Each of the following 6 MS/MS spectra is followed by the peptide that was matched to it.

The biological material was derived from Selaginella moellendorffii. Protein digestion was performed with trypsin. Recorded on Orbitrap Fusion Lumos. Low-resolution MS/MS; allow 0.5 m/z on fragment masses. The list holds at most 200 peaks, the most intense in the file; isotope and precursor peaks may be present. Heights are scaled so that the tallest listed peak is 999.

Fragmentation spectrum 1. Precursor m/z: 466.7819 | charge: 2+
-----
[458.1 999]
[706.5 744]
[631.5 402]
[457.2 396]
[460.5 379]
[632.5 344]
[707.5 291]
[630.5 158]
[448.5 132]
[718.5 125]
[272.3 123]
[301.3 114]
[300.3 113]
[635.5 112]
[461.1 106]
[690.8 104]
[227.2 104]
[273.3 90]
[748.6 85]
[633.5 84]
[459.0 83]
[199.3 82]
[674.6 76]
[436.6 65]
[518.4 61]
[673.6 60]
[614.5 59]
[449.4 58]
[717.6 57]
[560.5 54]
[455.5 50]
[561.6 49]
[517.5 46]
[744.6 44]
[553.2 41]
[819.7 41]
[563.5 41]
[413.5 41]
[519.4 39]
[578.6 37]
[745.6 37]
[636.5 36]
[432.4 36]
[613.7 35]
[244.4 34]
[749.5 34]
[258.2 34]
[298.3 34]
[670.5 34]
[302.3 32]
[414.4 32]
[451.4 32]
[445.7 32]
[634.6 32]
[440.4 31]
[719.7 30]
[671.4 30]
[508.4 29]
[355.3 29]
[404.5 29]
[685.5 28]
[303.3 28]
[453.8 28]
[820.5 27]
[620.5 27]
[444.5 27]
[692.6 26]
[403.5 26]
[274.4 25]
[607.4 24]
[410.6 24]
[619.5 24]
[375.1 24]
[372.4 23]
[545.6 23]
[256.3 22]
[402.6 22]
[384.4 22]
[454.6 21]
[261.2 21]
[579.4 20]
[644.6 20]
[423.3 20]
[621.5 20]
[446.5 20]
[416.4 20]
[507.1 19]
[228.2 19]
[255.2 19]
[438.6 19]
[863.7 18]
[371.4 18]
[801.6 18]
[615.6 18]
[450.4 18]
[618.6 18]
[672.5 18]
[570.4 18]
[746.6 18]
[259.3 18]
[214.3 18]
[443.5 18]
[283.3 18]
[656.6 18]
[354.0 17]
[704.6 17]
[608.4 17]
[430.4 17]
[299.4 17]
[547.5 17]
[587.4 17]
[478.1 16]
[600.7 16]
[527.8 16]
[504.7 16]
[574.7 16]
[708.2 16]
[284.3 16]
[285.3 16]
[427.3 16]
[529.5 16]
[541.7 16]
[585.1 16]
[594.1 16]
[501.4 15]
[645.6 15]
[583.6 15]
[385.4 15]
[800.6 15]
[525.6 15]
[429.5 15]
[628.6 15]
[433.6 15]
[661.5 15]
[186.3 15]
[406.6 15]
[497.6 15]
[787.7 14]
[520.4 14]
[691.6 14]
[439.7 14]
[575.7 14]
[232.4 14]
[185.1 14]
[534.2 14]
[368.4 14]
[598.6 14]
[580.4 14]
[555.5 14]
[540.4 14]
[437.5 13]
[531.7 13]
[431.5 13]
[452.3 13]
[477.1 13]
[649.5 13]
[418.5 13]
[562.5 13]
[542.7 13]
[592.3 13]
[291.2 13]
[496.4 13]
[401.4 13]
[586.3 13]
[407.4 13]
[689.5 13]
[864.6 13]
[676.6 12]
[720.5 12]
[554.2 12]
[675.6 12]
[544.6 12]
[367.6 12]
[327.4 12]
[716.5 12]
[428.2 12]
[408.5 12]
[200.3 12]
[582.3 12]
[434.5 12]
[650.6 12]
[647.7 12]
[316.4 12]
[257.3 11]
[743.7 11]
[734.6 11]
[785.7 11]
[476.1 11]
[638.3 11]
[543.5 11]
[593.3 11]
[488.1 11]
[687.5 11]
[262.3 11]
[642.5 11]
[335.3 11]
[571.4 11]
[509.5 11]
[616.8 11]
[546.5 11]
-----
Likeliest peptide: ILAGLGFNK [highly likely, 85%]
Peak assignments:
199.3 a2
227.2 b2
261.2 y2
298.3 b3
355.3 b4
458.1 p-H2O++
635.5 y6
636.5 y6 isotope
706.5 y7
707.5 y7 isotope

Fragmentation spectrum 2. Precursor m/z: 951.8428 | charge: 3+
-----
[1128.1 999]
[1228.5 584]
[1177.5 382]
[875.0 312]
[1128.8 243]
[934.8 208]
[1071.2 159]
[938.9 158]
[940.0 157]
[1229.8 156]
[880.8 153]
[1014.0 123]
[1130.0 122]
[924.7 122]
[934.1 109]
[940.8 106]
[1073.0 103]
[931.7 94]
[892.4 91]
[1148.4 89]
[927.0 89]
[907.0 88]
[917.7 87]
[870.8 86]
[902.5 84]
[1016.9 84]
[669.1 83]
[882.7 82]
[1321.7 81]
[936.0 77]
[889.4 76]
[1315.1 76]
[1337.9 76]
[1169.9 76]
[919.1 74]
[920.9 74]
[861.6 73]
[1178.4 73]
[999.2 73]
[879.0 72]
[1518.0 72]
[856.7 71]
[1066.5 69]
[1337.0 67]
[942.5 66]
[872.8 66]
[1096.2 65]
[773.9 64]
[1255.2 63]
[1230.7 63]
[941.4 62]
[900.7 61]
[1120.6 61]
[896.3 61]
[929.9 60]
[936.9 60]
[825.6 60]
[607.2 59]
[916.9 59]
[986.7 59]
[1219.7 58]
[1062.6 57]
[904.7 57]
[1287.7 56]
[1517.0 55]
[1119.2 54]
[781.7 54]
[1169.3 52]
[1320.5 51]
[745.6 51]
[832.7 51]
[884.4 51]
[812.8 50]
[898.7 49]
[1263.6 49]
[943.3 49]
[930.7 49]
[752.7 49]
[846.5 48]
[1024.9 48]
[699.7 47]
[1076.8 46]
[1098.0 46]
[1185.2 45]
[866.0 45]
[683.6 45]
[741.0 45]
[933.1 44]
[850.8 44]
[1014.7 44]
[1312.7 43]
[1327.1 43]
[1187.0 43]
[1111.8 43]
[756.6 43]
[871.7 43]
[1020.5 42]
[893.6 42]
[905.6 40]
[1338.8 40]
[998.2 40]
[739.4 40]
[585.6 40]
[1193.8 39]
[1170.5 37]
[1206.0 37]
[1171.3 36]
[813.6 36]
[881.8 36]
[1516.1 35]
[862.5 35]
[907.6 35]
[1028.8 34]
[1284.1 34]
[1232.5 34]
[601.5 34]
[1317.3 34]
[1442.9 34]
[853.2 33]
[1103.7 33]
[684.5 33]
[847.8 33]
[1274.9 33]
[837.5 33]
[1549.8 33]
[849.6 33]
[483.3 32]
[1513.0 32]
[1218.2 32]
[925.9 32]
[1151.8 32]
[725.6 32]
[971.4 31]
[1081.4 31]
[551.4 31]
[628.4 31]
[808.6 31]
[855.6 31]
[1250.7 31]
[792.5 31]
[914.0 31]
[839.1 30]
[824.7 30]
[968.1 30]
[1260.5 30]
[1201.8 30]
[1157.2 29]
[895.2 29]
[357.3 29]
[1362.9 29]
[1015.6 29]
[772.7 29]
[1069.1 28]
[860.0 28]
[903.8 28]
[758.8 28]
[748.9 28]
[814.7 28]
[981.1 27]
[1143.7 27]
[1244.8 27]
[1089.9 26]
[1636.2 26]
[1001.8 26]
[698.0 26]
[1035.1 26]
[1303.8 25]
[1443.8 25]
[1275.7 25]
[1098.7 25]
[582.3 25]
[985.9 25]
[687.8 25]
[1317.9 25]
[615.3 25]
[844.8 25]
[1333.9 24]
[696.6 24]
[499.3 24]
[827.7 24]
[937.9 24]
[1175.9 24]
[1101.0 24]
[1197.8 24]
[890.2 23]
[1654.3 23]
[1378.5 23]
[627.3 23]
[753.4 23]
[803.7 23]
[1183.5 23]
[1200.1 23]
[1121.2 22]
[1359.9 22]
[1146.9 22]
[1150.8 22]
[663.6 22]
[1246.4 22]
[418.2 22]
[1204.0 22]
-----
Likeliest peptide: VDGGATVNNLLM(+15.99)QIQADLLGTDVVRPK [highly likely, 90%]
Peak assignments:
499.3 y4
880.8 y25+++
941.4 b10
1014.0 y18++
1128.1 y20++
1177.5 y21++

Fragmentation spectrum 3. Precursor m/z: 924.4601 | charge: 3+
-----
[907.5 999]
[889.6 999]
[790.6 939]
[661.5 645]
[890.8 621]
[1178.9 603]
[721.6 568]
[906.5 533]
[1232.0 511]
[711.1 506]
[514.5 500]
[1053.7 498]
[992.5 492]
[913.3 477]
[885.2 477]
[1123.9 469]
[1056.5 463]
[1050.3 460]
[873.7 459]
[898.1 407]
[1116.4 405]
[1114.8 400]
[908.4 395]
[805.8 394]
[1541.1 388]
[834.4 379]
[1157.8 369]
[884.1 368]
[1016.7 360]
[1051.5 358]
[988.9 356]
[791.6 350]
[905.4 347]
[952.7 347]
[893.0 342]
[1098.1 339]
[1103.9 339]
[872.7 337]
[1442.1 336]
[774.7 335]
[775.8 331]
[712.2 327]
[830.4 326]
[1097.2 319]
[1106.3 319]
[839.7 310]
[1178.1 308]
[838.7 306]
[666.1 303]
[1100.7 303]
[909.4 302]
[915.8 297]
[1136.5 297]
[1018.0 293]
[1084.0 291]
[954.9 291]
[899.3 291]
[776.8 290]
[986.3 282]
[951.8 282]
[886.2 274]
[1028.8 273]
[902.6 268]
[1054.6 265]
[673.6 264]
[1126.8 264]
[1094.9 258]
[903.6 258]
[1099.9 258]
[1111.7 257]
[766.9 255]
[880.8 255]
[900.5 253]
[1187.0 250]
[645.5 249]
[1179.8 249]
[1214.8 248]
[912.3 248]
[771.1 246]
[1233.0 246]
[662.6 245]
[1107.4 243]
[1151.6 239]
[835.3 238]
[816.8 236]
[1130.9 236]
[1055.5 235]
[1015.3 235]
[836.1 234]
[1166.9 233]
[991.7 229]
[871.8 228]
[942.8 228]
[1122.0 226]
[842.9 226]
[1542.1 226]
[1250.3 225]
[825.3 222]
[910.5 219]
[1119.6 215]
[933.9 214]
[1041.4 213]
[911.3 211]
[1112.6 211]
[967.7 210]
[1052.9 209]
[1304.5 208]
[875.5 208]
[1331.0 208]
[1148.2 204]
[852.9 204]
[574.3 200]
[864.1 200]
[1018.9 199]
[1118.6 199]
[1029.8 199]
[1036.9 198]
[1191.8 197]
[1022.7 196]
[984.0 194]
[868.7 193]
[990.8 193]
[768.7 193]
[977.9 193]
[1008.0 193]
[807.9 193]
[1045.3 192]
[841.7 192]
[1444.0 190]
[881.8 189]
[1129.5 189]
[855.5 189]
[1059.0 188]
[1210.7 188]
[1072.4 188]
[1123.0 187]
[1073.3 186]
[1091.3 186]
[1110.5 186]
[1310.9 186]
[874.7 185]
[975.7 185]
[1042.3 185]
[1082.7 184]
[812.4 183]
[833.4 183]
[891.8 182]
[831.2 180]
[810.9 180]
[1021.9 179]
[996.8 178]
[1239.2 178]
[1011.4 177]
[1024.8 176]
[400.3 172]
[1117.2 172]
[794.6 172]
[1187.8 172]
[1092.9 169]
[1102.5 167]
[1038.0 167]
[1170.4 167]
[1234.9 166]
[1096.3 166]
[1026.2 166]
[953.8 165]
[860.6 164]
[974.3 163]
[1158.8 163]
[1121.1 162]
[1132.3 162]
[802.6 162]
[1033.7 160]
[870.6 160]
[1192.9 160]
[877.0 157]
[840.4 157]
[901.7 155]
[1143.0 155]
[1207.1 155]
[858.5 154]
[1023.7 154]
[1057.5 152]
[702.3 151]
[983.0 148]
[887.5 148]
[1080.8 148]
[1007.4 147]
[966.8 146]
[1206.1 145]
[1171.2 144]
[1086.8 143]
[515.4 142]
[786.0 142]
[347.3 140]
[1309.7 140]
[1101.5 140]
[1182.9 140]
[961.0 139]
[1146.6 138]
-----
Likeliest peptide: DVMDIVQNLEGNIVGADVVEFNPQR [almost certain, 99%]
Peak assignments:
400.3 y3
514.5 y4
515.4 y4 isotope
574.3 b5
661.5 y5
662.6 y5 isotope
666.1 y12++
673.6 b6
721.6 b13++
790.6 y6
791.6 y6 isotope
872.7 y16++
889.6 y7
890.8 y7 isotope
986.3 y18++
991.7 b19++
1028.8 b9
1029.8 b9 isotope
1050.3 y19++
1056.5 b20++
1099.9 y20++
1157.8 b10
1158.8 b10 isotope
1444.0 y13

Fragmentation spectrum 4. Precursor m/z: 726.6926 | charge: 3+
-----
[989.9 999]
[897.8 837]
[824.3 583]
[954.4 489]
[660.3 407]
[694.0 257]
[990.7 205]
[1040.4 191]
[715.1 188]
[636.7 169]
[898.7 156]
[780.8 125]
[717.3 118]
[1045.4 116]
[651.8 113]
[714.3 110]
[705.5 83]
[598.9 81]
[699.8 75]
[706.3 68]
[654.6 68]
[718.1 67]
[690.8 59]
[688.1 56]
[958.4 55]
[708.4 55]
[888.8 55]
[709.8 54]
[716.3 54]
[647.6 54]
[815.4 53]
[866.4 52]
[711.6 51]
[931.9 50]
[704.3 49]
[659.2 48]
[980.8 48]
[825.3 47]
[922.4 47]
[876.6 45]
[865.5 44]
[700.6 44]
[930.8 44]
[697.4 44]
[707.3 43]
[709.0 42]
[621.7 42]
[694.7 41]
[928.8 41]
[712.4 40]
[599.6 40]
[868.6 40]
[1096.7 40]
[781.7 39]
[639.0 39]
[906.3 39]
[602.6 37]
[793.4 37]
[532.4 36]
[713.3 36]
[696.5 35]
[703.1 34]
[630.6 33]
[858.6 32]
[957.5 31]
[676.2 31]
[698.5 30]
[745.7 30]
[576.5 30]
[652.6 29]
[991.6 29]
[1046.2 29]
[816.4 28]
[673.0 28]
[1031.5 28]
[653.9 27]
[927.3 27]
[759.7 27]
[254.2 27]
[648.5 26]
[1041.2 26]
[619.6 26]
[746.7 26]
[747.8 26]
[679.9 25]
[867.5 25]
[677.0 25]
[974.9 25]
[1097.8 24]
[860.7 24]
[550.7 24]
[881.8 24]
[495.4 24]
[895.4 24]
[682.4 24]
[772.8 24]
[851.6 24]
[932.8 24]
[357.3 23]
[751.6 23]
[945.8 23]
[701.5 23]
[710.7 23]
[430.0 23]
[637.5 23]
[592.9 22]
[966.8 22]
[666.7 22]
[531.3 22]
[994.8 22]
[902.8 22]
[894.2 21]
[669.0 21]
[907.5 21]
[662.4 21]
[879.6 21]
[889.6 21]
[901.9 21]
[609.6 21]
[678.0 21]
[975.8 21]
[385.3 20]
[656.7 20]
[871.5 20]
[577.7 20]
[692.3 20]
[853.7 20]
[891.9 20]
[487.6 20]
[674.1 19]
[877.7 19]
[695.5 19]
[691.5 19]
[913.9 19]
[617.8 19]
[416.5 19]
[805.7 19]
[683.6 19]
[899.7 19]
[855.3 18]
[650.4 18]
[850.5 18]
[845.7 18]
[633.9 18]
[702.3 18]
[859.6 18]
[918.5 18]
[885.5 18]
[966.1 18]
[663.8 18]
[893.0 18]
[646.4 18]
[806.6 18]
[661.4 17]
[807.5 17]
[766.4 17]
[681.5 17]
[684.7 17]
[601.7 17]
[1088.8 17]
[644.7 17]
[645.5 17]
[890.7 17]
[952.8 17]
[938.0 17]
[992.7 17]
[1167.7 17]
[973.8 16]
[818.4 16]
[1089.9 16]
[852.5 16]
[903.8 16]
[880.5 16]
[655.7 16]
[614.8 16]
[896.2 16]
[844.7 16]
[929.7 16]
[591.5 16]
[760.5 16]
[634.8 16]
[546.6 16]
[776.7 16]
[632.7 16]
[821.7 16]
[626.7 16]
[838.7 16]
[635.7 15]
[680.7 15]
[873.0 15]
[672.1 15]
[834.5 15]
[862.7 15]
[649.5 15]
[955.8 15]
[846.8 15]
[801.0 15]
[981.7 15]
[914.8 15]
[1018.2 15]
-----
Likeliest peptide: VTALM(+15.99)SDQIDDDLDVDKLR [almost certain, 99%]
Peak assignments:
385.3 b4
531.3 y4
532.4 b5
598.9 y15+++
636.7 y16+++
651.8 b12-H2O++
660.3 y17+++
694.0 y18+++
714.3 y12-H2O++ or y12-NH3++
717.3 b13++
780.8 y13++
824.3 b15++ or y14++
897.8 y15++
954.4 y16++
989.9 y17++
1040.4 y18++

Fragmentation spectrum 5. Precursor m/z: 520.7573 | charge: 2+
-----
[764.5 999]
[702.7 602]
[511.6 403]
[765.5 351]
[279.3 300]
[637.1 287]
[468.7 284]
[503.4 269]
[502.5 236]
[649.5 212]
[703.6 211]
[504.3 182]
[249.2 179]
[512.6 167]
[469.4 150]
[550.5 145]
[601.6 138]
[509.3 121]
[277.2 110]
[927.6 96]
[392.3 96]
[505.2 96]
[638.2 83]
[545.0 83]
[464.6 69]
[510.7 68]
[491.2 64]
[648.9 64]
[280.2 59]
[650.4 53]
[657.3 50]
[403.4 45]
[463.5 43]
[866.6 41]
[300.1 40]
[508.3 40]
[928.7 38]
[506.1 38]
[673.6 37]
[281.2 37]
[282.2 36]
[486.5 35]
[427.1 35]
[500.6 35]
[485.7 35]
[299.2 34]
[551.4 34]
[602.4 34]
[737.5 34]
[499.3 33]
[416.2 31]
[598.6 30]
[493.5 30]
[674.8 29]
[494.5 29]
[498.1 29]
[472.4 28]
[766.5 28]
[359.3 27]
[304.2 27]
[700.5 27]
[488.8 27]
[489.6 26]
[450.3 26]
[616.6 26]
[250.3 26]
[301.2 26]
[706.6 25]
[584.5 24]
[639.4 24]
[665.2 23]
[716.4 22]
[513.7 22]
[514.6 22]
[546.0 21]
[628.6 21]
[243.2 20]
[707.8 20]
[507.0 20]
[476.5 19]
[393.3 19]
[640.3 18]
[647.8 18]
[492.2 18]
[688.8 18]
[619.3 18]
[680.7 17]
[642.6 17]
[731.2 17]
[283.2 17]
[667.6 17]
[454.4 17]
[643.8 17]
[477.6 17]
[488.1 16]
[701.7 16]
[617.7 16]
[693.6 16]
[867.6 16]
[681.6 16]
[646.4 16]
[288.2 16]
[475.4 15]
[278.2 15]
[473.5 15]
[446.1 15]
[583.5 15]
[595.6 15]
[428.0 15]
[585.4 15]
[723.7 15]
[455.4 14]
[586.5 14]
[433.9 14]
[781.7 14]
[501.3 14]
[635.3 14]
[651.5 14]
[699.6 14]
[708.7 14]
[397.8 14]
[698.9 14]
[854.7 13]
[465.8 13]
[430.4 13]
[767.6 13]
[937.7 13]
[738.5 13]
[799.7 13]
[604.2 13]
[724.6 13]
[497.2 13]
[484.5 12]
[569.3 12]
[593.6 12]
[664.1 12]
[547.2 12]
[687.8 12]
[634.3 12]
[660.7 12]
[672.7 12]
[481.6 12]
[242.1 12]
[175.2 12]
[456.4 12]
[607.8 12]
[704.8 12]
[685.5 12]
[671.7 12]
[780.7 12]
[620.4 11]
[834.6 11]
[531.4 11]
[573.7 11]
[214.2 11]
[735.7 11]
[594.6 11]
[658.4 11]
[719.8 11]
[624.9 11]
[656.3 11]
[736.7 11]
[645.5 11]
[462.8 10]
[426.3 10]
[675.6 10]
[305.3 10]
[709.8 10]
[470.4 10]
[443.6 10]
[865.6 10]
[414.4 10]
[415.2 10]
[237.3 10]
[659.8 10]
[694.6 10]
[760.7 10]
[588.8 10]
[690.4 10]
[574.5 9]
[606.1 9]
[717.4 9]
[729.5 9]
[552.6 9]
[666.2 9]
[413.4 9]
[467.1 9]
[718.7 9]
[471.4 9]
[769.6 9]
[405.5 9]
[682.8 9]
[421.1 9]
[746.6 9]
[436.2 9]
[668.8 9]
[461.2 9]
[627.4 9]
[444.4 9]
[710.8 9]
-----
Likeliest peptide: LYDVM(+15.99)VER [almost certain, 99%]
Peak assignments:
249.2 a2
277.2 b2
304.2 y2
392.3 b3
393.3 b3 isotope
403.4 y3
511.6 p-H2O++
550.5 y4
551.4 y4 isotope
649.5 y5
650.4 y5 isotope
737.5 b6
738.5 b6 isotope
764.5 y6
765.5 y6 isotope
866.6 b7
867.6 b7 isotope
927.6 y7
928.7 y7 isotope

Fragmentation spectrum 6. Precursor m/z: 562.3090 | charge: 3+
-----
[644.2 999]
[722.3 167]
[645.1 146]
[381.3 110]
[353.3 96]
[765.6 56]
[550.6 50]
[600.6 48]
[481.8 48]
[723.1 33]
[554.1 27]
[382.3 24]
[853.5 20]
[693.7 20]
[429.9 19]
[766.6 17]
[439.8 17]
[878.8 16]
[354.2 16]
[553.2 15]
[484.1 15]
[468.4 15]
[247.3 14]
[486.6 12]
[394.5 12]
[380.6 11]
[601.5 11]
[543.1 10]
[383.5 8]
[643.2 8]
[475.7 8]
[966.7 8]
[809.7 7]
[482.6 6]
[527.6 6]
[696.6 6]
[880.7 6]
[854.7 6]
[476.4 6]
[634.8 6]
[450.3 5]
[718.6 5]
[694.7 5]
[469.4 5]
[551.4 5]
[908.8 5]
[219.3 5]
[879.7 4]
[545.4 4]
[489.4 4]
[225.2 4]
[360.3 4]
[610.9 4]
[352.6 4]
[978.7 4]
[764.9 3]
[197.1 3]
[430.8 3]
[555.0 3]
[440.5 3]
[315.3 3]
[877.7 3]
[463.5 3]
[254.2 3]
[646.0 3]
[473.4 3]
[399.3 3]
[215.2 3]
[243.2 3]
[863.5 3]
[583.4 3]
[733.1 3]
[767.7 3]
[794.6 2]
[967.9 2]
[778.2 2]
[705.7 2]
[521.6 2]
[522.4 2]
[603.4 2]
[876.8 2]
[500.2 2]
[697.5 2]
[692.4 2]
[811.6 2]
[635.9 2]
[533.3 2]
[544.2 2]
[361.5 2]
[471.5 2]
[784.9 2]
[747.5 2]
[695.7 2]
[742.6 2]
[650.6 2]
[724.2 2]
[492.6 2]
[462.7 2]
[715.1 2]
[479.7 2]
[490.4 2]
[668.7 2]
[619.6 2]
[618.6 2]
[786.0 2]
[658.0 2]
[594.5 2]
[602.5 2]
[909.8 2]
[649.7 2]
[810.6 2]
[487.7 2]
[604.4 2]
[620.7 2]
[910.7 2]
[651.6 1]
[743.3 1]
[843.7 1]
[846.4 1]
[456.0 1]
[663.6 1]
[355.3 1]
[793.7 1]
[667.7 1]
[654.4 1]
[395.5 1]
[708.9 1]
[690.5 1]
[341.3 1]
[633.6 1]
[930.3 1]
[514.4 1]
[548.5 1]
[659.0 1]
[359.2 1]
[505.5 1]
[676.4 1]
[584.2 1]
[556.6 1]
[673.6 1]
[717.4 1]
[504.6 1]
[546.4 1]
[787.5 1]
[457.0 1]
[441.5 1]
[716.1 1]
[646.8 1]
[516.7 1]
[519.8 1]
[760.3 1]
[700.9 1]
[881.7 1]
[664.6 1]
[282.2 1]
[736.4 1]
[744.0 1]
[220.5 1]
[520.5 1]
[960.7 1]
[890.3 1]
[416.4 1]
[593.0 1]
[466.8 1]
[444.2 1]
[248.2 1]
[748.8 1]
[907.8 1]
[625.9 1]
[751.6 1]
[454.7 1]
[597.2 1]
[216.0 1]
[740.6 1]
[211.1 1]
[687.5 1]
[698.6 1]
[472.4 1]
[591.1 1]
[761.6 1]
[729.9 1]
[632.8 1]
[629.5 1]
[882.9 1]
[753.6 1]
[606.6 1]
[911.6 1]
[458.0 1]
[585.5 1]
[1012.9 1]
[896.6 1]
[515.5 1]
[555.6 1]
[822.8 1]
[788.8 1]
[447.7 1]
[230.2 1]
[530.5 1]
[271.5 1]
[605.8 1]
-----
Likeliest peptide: ELGVSDILAPSNVDKK [highly likely, 90%]
Peak assignments:
381.3 b4-H2O
382.3 b4-H2O isotope
481.8 y14+++
600.6 y11++
644.2 y12++
722.3 y14++